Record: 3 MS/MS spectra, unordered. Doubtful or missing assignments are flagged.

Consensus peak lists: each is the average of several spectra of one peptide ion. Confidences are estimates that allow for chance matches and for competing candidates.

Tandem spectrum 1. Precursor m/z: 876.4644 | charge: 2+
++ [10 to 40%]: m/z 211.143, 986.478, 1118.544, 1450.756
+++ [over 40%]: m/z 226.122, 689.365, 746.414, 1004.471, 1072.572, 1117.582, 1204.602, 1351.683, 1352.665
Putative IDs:
* TSIVFSLEEGPGQLFK - 0.90
Elemental formula: C81H126N18O25
Calculated mass: 1750.9142 Da
Order taken from the database: T1-I3, L7-E9, G10-K16
Fragment annotation: 746.414 [y7+], 986.478 [y9-H2O+], 1117.582 [y10+], 1204.602 [y11+], 1351.683 [y12+], 1352.665 [y12+ isotope], 1450.756 [y13+]

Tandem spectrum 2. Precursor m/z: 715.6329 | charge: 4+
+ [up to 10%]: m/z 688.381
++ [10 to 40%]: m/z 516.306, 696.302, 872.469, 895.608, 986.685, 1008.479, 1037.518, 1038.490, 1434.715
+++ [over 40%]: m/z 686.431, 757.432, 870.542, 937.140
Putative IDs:
* SHLGLEGDAKPETVPEETVLAVADILR - 0.60
Fragment annotation: 516.306 [y4+], 686.431 [y6+], 757.432 [y7+], 870.542 [y8+], 1008.479 [b10+], 1434.715 [b14+]

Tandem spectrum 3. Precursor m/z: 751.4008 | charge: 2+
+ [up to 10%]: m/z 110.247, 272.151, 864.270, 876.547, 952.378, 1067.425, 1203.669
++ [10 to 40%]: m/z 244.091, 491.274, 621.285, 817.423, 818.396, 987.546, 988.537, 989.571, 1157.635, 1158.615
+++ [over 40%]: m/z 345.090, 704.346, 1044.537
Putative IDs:
* TGWIGGLLGGLC[Carbamidomethyl]AAR - 0.90
Elemental formula: C66H108N20O18S
Calculated mass: 1500.7871 Da
Order taken from the database: T1-W3, G6-L7, G9-R15
Fragment annotation: 704.346 [y7+], 817.423 [y8+], 987.546 [y10+], 988.537 [y10+ isotope], 1044.537 [y11+], 1157.635 [y12+]

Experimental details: The sample under study is from Zea mays. For these spectra the fragmentation method was HCD.